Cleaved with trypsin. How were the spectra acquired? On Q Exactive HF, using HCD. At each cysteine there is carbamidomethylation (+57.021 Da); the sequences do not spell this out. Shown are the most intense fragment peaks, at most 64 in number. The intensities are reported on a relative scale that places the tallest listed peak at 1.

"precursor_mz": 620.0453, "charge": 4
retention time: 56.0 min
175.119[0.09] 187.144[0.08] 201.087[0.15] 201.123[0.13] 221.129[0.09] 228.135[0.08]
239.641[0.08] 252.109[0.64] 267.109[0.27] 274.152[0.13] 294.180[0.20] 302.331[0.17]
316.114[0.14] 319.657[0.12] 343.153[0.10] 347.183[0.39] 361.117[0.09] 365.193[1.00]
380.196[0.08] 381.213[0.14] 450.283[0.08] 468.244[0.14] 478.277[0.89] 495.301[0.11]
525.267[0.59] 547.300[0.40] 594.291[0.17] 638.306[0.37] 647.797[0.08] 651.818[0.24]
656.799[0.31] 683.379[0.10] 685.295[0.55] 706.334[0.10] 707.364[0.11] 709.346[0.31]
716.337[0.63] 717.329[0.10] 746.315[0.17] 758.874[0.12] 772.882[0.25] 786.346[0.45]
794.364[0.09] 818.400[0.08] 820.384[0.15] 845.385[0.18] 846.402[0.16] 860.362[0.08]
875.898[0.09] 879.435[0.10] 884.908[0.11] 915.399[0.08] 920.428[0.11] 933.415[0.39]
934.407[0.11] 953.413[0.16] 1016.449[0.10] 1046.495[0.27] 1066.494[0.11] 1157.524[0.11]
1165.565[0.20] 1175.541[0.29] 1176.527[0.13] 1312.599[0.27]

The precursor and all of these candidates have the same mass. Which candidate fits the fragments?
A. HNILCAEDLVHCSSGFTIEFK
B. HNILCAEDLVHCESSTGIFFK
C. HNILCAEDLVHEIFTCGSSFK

Choice C (HNILCAEDLVHEIFTCGSSFK). b and y ions with a match: 19 for A, 20 for B and 30 for C.

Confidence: 0.99
Fragment ions:
294.180 → y2
381.213 → y3
468.244 → y4
525.267 → y5
685.295 → y6
343.153 → y6^2+
786.346 → y7
933.415 → y8
1046.495 → y9
1175.541 → y10
1312.599 → y11
656.799 → y11^2+
706.334 → y12^2+
820.384 → y14^2+
884.908 → y15^2+
920.428 → y16^2+
252.109 → b2
365.193 → b3
478.277 → b4
239.641 → b4^2+
638.306 → b5
319.657 → b5^2+
709.346 → b6
953.413 → b8
1066.494 → b9
1165.565 → b10
651.818 → b11^2+
716.337 → b12^2+
772.882 → b13^2+
846.402 → b14^2+
915.399 → y8-H2O
1157.524 → y10-H2O
647.797 → y11-H2O^2+
875.898 → y15-H2O^2+
347.183 → b3-H2O
450.283 → a4
201.087 → internal AE
228.135 → internal NI
267.109 → internal HE
316.114 → internal AED
361.117 → internal CAE